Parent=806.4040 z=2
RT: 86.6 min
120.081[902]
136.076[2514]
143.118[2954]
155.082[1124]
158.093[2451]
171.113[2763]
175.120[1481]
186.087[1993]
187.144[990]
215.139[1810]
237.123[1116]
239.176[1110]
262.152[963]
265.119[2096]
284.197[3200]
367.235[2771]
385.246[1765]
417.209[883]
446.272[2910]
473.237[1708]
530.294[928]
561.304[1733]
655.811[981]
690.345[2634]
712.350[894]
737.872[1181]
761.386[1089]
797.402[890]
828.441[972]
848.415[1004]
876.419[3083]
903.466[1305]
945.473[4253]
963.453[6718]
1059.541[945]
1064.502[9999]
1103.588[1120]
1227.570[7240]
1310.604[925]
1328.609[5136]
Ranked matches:
1) GLLTYTSWEDALSR [confident]
Modified residues: none
Elemental formula: C72H110N18O24
Monoisotopic mass: 1610.7940 Da
Mass error: -0.4 ppm
Bonds covered: 11 of 13
Species: Mus musculus
Neutral mass: 1610.793 Da
Residues whose order the peaks leave open: G1-L2, A11-L12
Annotation:
* 175.120 = y1+
* 262.152 = y2+
* 446.272 = y4+
* 561.304 = y5+
* 690.345 = y6+
* 876.419 = y7+
* 963.453 = y8+
* 1064.502 = y9+
* 1227.570 = y10+
* 1328.609 = y11+
* 171.113 = b2+
* 284.197 = b3+
* 385.246 = b4+
* 158.093 = y1-NH3+
* 1310.604 = y11-H2O+
* 655.811 = y11-H2O++
* 712.350 = y12-H2O++
* 367.235 = b4-H2O+
* 530.294 = b5-H2O+
* 143.118 = a2+
* 797.402 = precursor-H2O++
* 187.144 = int. LT-CO
* 215.139 = int. LT
* 237.123 = int. TY-CO
* 265.119 = int. TY
* 136.076 = imm(Y)

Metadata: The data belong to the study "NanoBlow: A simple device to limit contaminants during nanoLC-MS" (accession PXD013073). Sample from Mus musculus. The enzyme used for digestion was trypsin. The mass spectrometer used was Q Exactive, with HCD as the fragmentation method.